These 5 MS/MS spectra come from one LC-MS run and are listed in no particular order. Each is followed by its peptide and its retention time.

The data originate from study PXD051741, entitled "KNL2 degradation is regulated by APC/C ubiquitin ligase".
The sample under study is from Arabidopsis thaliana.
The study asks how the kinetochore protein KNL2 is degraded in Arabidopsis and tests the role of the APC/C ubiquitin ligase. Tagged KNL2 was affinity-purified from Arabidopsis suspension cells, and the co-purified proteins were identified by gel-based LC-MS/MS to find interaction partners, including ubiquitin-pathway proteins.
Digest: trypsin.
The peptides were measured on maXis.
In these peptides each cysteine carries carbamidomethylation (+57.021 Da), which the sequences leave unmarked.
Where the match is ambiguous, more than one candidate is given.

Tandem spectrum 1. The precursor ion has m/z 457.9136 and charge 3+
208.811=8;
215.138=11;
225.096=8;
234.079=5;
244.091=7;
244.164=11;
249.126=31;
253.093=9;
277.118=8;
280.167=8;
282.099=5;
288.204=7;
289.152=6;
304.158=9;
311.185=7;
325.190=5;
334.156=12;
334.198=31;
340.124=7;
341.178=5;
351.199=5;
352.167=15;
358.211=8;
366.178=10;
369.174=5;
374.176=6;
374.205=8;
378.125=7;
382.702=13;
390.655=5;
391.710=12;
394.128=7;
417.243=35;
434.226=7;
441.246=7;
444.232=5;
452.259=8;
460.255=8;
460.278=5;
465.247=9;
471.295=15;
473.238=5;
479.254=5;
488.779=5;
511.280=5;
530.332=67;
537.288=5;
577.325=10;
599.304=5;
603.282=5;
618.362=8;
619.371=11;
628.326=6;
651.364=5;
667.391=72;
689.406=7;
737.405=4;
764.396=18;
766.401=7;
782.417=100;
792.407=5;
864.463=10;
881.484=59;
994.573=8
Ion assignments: y6 = 782.417, y5 = 667.391, y4 = 530.332, y7 = 881.484, y3 = 417.243, y5(2+) = 334.198, a2 = 249.126, y6-H2O = 764.396, y6-H2O(2+) = 382.702, y6(2+) = 391.710, internal TL = 215.138, internal N[+0.9840]HL = 366.178, y7-NH3 = 864.463, internal LVN[+0.9840]H = 465.247, internal N[+0.9840]H = 253.093, y2 = 304.158, internal N[+0.9840]H-CO = 225.096, b2 = 277.118, y8 = 994.573, y7(2+) = 441.246, y8-H2O(2+) = 488.779, b10(2+) = 599.304, b4-H2O = 473.238, y5-H2O(2+) = 325.190
Top candidate: FETLVN[+0.9840]HLIER
Assignment confidence: 99%
Recorded at 36.8 min

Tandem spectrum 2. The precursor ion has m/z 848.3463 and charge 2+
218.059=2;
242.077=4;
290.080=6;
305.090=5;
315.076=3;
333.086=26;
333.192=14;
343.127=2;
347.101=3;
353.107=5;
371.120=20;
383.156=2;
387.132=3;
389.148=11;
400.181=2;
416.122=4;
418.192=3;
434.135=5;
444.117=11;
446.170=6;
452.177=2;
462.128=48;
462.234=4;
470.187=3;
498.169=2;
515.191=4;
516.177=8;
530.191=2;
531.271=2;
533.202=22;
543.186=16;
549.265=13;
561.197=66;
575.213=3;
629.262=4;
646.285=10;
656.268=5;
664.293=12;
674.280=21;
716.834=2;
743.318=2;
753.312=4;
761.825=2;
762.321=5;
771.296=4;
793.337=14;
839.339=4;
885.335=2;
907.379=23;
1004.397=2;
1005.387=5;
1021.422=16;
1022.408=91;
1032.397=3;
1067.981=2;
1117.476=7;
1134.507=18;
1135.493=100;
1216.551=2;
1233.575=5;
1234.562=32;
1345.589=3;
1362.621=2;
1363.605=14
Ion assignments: y9 = 1135.493, y8 = 1022.408, b5 = 561.197, b4 = 462.128, y10 = 1234.562, b3 = 333.086, y7 = 907.379, a5 = 533.202, b6 = 674.280, b5-H2O = 543.186, y2 = 333.192, y11 = 1363.605, y6 = 793.337, y4 = 549.265, y5 = 664.293, b4-H2O = 444.117, internal CEV = 389.148, y5-H2O = 646.285, y9-H2O = 1117.476, internal GCEV = 446.170, internal CE = 290.080, y8-NH3 = 1005.387, b6-H2O = 656.268, a4 = 434.135, a3 = 305.090, y12(2+) = 762.321, y3 = 462.234, b7-H2O = 771.296, precursor-H2O(2+) = 839.339, y12-H2O(2+) = 753.312, internal GCE = 347.101, b9 = 1032.397, b3-H2O = 315.076, y11-H2O = 1345.589, y10-H2O = 1216.551, y8-H2O = 1004.397, b8-H2O = 885.335, internal GC = 218.059
Top candidate: DGCEVIN[+0.9840]NEDSEWK
Assignment confidence: 95%
Recorded at 37.3 min

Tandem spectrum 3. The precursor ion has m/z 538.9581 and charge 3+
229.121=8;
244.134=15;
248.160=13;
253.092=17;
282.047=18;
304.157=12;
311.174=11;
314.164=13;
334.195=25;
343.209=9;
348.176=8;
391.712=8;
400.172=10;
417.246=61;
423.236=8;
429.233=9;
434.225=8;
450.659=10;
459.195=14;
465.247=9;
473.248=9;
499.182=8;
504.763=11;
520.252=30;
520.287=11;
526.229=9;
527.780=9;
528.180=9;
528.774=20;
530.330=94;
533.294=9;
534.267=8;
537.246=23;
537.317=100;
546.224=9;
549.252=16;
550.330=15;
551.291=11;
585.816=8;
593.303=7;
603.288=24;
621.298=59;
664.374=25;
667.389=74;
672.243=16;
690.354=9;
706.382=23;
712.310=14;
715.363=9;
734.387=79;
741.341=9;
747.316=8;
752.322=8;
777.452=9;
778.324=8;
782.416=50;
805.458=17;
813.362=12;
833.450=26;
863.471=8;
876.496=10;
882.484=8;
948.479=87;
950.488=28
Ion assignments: y4 = 530.330, b8 = 948.479, b6 = 734.387, y5 = 667.389, y3 = 417.246, b5 = 621.298, y6 = 782.416, b4 = 520.252, b7 = 833.450, y5(2+) = 334.195, b5-H2O = 603.288, internal N[+0.9840]H = 253.092, a7 = 805.458, internal TLVN[+0.9840] = 429.233, internal LVN[+0.9840]H = 465.247, y6(2+) = 391.712, y7-H2O = 863.471, b9-H2O(2+) = 534.267, a5 = 593.303
Top candidate: SRFETLVN[+0.9840]HLIER
Assignment confidence: 99%
Recorded at 39.6 min

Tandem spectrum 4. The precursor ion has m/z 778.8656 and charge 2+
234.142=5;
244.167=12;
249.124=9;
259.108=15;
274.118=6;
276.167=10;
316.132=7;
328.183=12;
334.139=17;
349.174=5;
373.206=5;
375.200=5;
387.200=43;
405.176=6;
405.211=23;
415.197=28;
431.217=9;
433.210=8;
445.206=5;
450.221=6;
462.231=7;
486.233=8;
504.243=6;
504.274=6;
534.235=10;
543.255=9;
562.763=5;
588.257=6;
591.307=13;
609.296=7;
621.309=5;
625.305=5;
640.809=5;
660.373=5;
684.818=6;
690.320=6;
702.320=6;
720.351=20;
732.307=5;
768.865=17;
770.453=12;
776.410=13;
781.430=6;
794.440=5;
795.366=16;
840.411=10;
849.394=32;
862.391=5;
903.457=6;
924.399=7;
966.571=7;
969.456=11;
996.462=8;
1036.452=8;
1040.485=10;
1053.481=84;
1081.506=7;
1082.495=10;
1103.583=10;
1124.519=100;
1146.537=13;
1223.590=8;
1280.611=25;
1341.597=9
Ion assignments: y10 = 1124.519, y9 = 1053.481, y3-H2O = 387.200, y7 = 849.394, b4-H2O = 415.197, y12 = 1280.611, y3 = 405.211, y6 = 720.351, b3 = 334.139, b2-H2O = 259.108, y5 = 591.307, y2 = 276.167, b6-H2O = 543.255, a2 = 249.124, b5-H2O = 486.233, y8 = 996.462, b4 = 433.210, y11 = 1223.590, y9-NH3 = 1036.452, b3-H2O = 316.132, internal AGFE = 405.176, b5 = 504.243, b7-H2O = 690.320, y4 = 504.274, y10(2+) = 562.763, y12(2+) = 640.809, internal FGVA = 375.200
Top candidate: Q[+0.9840]FGVAGFEESVETR
Assignment confidence: 99%
Recorded at 42.2 min

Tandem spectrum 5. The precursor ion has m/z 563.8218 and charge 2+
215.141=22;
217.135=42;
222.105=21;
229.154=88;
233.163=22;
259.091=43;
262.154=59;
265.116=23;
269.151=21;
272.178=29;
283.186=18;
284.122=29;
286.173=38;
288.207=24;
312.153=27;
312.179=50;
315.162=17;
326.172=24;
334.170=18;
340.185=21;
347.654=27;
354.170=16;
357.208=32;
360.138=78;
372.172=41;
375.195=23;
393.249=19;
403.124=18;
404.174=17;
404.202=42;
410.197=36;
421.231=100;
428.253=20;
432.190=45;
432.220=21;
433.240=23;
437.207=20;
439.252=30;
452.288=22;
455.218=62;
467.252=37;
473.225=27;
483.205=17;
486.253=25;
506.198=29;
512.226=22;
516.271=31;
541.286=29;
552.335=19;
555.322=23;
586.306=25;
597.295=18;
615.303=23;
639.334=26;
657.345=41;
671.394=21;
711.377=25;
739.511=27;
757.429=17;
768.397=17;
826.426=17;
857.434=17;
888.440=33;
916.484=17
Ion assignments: y2 = 229.154, b4-H2O = 455.218, y3 = 286.173, y4 = 357.208, b4 = 473.225, b5 = 586.306, b3-H2O = 326.172, b2 = 215.141, y5 = 428.253
Top candidate: LTEEILAAGPI
Assignment confidence: 99%
Recorded at 48.7 min